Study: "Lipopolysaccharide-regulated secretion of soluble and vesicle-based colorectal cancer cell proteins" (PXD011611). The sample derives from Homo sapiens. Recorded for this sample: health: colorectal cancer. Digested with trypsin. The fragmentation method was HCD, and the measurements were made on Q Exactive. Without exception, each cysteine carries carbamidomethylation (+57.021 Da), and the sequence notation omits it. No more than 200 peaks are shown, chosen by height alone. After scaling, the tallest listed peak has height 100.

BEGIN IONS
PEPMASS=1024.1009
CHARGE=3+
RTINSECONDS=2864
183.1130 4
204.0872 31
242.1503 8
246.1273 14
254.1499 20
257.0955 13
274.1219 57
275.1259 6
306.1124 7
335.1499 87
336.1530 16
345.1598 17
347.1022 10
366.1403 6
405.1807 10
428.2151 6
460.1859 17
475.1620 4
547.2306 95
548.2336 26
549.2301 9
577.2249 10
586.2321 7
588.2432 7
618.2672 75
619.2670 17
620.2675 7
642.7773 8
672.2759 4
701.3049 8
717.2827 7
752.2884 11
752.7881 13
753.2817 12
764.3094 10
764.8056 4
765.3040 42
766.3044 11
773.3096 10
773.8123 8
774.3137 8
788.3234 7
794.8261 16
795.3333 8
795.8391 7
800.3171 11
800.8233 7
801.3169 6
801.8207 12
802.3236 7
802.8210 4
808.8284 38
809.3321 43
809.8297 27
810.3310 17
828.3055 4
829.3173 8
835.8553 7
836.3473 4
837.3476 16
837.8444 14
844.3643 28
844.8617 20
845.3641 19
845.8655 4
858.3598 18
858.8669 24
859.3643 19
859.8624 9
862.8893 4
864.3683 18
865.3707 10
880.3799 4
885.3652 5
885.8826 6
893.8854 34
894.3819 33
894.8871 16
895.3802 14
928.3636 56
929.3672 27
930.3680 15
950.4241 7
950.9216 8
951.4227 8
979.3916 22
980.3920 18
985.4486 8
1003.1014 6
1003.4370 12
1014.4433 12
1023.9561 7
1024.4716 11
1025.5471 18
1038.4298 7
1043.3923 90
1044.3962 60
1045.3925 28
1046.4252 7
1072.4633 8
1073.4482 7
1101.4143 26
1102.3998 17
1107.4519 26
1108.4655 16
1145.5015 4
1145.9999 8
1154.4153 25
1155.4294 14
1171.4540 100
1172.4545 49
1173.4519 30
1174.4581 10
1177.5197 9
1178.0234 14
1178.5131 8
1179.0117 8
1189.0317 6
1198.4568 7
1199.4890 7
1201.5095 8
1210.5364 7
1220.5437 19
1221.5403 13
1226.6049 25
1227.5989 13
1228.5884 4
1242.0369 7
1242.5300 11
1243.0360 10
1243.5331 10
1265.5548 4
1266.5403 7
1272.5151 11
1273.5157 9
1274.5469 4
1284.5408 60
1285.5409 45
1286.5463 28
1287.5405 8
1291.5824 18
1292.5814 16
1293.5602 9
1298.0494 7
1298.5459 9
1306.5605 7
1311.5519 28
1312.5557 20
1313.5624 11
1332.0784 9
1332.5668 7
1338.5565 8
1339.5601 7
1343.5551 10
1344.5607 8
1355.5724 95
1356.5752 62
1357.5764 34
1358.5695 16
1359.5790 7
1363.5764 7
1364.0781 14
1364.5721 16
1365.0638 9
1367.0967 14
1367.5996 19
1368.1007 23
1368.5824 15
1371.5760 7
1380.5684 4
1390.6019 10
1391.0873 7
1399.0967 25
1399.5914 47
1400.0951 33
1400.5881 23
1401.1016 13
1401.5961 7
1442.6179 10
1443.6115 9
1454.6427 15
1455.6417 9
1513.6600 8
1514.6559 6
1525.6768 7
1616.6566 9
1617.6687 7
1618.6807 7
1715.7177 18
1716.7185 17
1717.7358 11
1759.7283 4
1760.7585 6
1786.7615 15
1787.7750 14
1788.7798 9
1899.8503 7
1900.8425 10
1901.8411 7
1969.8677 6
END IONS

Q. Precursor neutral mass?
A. Neutral mass = 3 × (m/z − 1.00728) = 3069.281 Da.

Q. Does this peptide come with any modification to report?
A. Yes, the peptide is modified: oxidation on M13 and oxidation on M21.

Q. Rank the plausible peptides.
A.
* LCADQECSHPISM[+15.9949]AVALQDYM[+15.9949]APDCR [99%]

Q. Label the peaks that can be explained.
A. 335.15 [y2]; 547.23 [y4]; 618.27 [y5]; 765.30 [y6]; 928.36 [y7]; 1043.39 [y8]; 1171.45 [y9]; 586.23 [y9^2]; 1284.54 [y10]; 642.78 [y10^2]; 1355.57 [y11]; 1454.64 [y12]; 1525.68 [y13]; 1759.73 [y15]; 880.38 [y15^2]; 1969.87 [y17]; 985.45 [y17^2]; 1177.52 [y20^2]; 1242.04 [y21^2]; 1363.58 [y23^2]; 1399.10 [y24^2]; 274.12 [b2]; 345.16 [b3]; 460.19 [b4]; 588.24 [b5]; 717.28 [b6]; 1101.41 [b9]; 1198.46 [b10]; 1311.55 [b11]; 773.31 [b13^2]; 1616.66 [b14]; 808.83 [b14^2]; 1715.72 [b15]; 858.36 [b15^2]; 1786.76 [b16]; 893.89 [b16^2]; 1899.85 [b17]; 950.42 [b17^2]; 1014.44 [b18^2]; 1368.58 [b24^2]; 701.30 [y6-64]; 864.37 [y7-64]; 979.39 [y8-64]; 1107.45 [y9-64]; 1154.42 [y9-17]; 577.22 [y9-18^2]; 1220.54 [y10-64]; 1266.54 [y10-18]; 1291.58 [y11-64]; 1338.56 [y11-17]; 1145.50 [y20-64^2]; 1367.10 [y24-64^2]; 1380.57 [b12-18]; 764.31 [b13-18^2]; 800.32 [b14-17^2]; 885.37 [b16-17^2]; 246.13 [a2]; 242.15 [internal LQ]; 306.11 [internal SM[+15.9949]A]; 347.10 [internal CAD]; 405.18 [internal SM[+15.9949]AV]; 428.22 [internal ALQD]; 475.16 [internal CADQ]; 275.13 [b2 isotope]; 336.15 [y2 isotope]; 548.23 [y4 isotope]; 619.27 [y5 isotope]; 620.27 [y5 2nd isotope]; 764.81 [b13-18^2 isotope]; 766.30 [y6 isotope]; 773.81 [b13^2 isotope]; 774.31 [b13^2 2nd isotope]; 800.82 [b14-17^2 isotope]; 809.33 [b14^2 isotope]; 809.83 [b14^2 2nd isotope]; 810.33 [b14^2 3rd isotope]; 858.87 [b15^2 isotope]; 859.36 [b15^2 2nd isotope]; 859.86 [b15^2 3rd isotope]; 865.37 [y7-64 isotope]; 894.38 [b16^2 isotope]; 894.89 [b16^2 2nd isotope]; 929.37 [y7 isotope]; 930.37 [y7 2nd isotope]; 950.92 [b17^2 isotope]; 951.42 [b17^2 2nd isotope]; 980.39 [y8-64 isotope]; 1044.40 [y8 isotope]; 1045.39 [y8 2nd isotope]; 1146.00 [y20-64^2 isotope]; 1172.45 [y9 isotope]; 1173.45 [y9 2nd isotope]; 1174.46 [y9 3rd isotope]; 1178.02 [y20^2 isotope]; 1221.54 [y10-64 isotope]; 1242.53 [y21^2 isotope]; 1243.04 [y21^2 2nd isotope]; 1243.53 [y21^2 3rd isotope]; 1285.54 [y10 isotope]; 1286.55 [y10 2nd isotope]; 1287.54 [y10 3rd isotope]; 1292.58 [y11-64 isotope]; 1312.56 [b11 isotope]; 1313.56 [b11 2nd isotope]; 1339.56 [y11-17 isotope]; 1356.58 [y11 isotope]; 1357.58 [y11 2nd isotope]; 1358.57 [y11 3rd isotope]; 1364.08 [y23^2 isotope]; 1364.57 [y23^2 2nd isotope]; 1365.06 [y23^2 3rd isotope]; 1367.60 [y24-64^2 isotope]; 1368.10 [y24-64^2 2nd isotope]; 1399.59 [y24^2 isotope]; 1400.10 [y24^2 2nd isotope]; 1400.59 [y24^2 3rd isotope]; 1455.64 [y12 isotope]; 1617.67 [b14 isotope]; 1618.68 [b14 2nd isotope]; 1716.72 [b15 isotope]; 1717.74 [b15 2nd isotope]; 1787.78 [b16 isotope]; 1788.78 [b16 2nd isotope]; 1900.84 [b17 isotope]; 1901.84 [b17 2nd isotope]